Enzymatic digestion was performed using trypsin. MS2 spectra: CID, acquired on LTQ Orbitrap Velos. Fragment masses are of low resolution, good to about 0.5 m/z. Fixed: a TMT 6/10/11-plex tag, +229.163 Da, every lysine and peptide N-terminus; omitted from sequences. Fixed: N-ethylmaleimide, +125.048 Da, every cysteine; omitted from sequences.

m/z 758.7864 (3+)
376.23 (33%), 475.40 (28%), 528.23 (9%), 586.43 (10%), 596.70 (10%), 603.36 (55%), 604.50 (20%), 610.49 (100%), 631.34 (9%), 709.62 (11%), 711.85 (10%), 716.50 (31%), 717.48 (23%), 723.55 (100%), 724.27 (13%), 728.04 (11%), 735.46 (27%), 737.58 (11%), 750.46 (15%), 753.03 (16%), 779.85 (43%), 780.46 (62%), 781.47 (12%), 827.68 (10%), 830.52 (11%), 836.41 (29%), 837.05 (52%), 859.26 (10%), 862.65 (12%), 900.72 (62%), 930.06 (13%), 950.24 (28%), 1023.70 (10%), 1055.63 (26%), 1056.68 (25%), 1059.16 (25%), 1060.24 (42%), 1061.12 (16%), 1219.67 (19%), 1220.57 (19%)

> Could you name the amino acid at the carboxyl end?
That is lysine (K).

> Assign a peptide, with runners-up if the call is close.
TKMPSSEPELIQVK
Estimated confidence: 99%

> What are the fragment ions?
- 376.23: y1
- 475.40: y2
- 528.23: y7++
- 586.43: y3-NH3
- 603.36: y3
- 604.50: y3 13C
- 610.49: b7++
- 716.50: y4
- 723.55: b9++
- 753.03: precursor-H2O+++
- 779.85: b10++
- 827.68: b11-H2O++
- 836.41: b11++
- 900.72: b12++
- 950.24: b13++
- 1055.63: y7
- 1219.67: b7

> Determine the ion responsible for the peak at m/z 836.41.
m/z 836.41 = b11++; the first 11 residues (TKMPSSEPELI), charge 2+.

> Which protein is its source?
Neutral amino acid transporter B(0) (Slc1a5, P51912), residues 501 to 514.

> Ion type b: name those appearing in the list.
b7, b9, b10, b11, b12 and b13.